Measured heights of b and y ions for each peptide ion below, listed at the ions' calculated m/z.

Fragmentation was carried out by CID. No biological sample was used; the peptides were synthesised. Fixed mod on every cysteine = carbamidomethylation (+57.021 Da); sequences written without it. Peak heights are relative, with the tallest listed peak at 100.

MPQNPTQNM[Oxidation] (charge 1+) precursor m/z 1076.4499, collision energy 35
357.159	1	b_3
408.155	3	y_3
471.202	13	b_4
509.202	4	y_4
568.255	2	b_5
606.255	100	y_5
669.302	13	b_6
720.298	29	y_6
797.361	51	b_7
848.357	12	y_7
911.404	35	b_8
945.409	14	y_8

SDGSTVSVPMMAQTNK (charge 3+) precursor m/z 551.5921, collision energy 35
203.066	2	b_2
260.088	1	b_3
261.156	3	y_2
281.153	2	y_5 2+
346.673	9	y_6 2+
347.120	9	b_4
362.203	5	y_3
412.194	2	y_7 2+
448.167	1	b_5
460.720	100	y_8 2+
490.262	11	y_4
510.254	5	y_9 2+
547.236	1	b_6
553.770	1	y_10 2+
561.299	15	y_5
603.305	2	y_11 2+
634.268	4	b_7
653.828	1	y_12 2+
692.340	16	y_6
697.344	18	y_13 2+
725.855	4	y_14 2+
733.336	21	b_8
783.369	1	y_15 2+
823.380	2	y_7
830.389	2	b_9
920.433	15	y_8
961.430	3	b_10
1019.501	1	y_9
1092.470	1	b_11
1106.533	1	y_10
1163.507	1	b_12

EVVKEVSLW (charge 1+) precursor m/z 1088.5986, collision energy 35
328.187	1	b_3
405.213	1	y_3
456.282	6	b_4
504.282	1	y_4
585.324	11	b_5
633.324	1	y_5
684.393	27	b_6
761.419	17	y_6
771.425	12	b_7
860.488	7	y_7
884.509	100	b_8
959.556	2	y_8

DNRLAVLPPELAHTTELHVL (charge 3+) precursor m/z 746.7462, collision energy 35
230.077	1	b_2
231.170	1	y_2
241.160	1	y_4 2+
250.135	1	b_4 2+
335.188	1	b_6 2+
356.205	1	y_6 2+
368.229	5	y_3
386.178	1	b_3
391.730	1	b_7 2+
406.729	1	y_7 2+
440.256	2	b_8 2+
475.259	6	y_8 2+
481.313	8	y_4
488.782	2	b_9 2+
499.262	1	b_4
510.777	1	y_9 2+
553.304	4	b_10 2+
567.319	5	y_10 2+
570.299	2	b_5
609.846	9	b_11 2+
610.356	9	y_5
631.841	21	y_11 2+
645.364	9	b_12 2+
669.368	8	b_6
680.367	21	y_12 2+
711.404	8	y_6
713.894	13	b_13 2+
728.893	30	y_13 2+
764.418	8	b_14 2+
782.452	42	b_7
785.435	4	y_14 2+
812.451	9	y_7
814.941	3	b_15 2+
870.488	17	y_16 2+
879.463	43	b_16 2+
879.505	43	b_8
927.030	14	y_17 2+
936.005	100	b_17 2+
949.510	10	y_8
976.557	4	b_9
1004.534	28	b_18 2+
1005.081	28	y_18 2+
1020.547	6	y_9
1054.068	8	b_19 2+
1105.600	6	b_10
1133.631	1	y_10
1218.684	2	b_11
1262.674	1	y_11
1289.721	6	b_12
1359.727	2	y_12
1456.779	1	y_13

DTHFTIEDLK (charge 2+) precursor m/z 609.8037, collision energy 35
217.082	1	b_2
260.197	36	y_2
309.179	1	y_5 2+
354.141	18	b_3
358.174	2	b_6 2+
375.224	10	y_3
422.695	1	b_7 2+
501.766	100	y_8 2+
504.266	9	y_4
552.290	87	y_9 2+
602.257	10	b_5
617.350	7	y_5
715.341	7	b_6
718.398	45	y_6
844.384	16	b_7
865.467	67	y_7
959.411	76	b_8
1002.525	5	y_8
1072.495	10	b_9

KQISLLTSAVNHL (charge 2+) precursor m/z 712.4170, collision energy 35
257.161	6	b_2
269.161	14	y_2
342.226	6	b_6 2+
370.245	16	b_3
371.198	3	y_7 2+
383.204	18	y_3
436.266	1	b_8 2+
457.277	8	b_4
482.272	15	y_4
484.282	3	y_9 2+
521.319	3	b_10 2+
553.309	28	y_5
570.361	33	b_5
578.340	2	b_11 2+
584.340	4	y_11 2+
640.341	52	y_6
646.870	100	b_12 2+
648.370	22	y_12 2+
683.445	48	b_6
741.389	80	y_7
784.493	28	b_7
854.473	70	y_8
871.525	12	b_8
942.562	22	b_9
967.557	23	y_9
1041.630	33	b_10
1054.589	77	y_10
1155.673	43	b_11
1167.673	65	y_11
1292.732	1	b_12
1295.732	33	y_12

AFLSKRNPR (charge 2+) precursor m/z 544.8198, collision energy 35
175.119	59	y_1
219.113	96	b_2
272.172	92	y_2
274.166	4	b_5 2+
332.197	23	b_3
335.709	20	y_5 2+
352.216	4	b_6 2+
379.225	22	y_6 2+
386.215	55	y_3
409.238	10	b_7 2+
419.229	13	b_4
435.767	56	y_7 2+
457.764	2	b_8 2+
509.301	36	y_8 2+
670.411	8	y_5
703.425	42	b_6
757.443	23	y_6
817.468	100	b_7
870.527	9	y_7
914.521	37	b_8
1017.595	1	y_8

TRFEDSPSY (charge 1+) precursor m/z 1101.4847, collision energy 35
366.166	3	y_3
405.224	2	b_3
453.198	3	y_4
534.267	15	b_4
568.225	1	y_5
649.294	100	b_5
697.268	1	y_6
736.326	8	b_6
833.379	19	b_7
844.336	1	y_7
920.411	15	b_8
1000.437	1	y_8

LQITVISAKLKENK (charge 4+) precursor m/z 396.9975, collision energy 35
131.081	2	y_2 2+
147.113	1	y_1
173.436	1	y_4 3+
211.131	1	y_5 3+
242.150	13	b_2
253.829	1	y_6 3+
261.156	3	y_2
306.519	7	y_8 3+
316.192	1	y_5 2+
344.213	43	y_9 3+
355.234	3	b_3
377.236	5	y_10 3+
380.240	2	y_6 2+
399.264	1	b_11 3+
410.919	5	y_11 3+
415.758	8	y_7 2+
448.613	71	y_12 3+
456.282	9	b_4
459.274	100	y_8 2+
491.300	7	y_13 3+
515.816	41	y_9 2+
518.293	1	y_4
534.345	1	b_10 2+
555.350	21	b_5
565.351	12	y_10 2+
598.392	1	b_11 2+
615.874	5	y_11 2+
631.377	1	y_5
668.434	1	b_6
672.417	1	y_12 2+
736.446	1	y_13 2+
759.472	1	y_6
826.503	1	b_8
830.509	1	y_7
917.541	1	y_8

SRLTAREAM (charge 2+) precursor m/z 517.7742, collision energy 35
150.058	6	y_1
221.095	8	y_2
244.140	23	b_2
265.158	1	b_5 2+
289.142	1	y_5 2+
343.209	51	b_6 2+
350.138	3	y_3
357.224	6	b_3
396.208	2	y_7 2+
407.730	67	b_7 2+
443.249	40	b_8 2+
458.272	14	b_4
474.258	10	y_8 2+
506.239	10	y_4
529.309	17	b_5
577.276	26	y_5
678.324	61	y_6
685.410	8	b_6
791.408	100	y_7
814.453	1	b_7
885.490	2	b_8
947.509	1	y_8

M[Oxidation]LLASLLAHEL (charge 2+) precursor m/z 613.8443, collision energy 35
261.127	31	b_2
261.145	31	y_2
348.208	1	y_6 2+
374.211	56	b_3
398.203	31	y_3
427.243	3	y_8 2+
445.248	20	b_4
469.241	38	y_4
483.776	12	b_9 2+
483.785	12	y_9 2+
532.280	14	b_5
540.327	19	y_10 2+
548.297	54	b_10 2+
582.325	68	y_5
645.364	16	b_6
695.409	23	y_6
758.448	24	b_7
782.441	52	y_7
829.485	11	b_8
853.478	100	y_8
966.544	72	b_9
966.562	72	y_9
1079.646	3	y_10
1095.587	8	b_10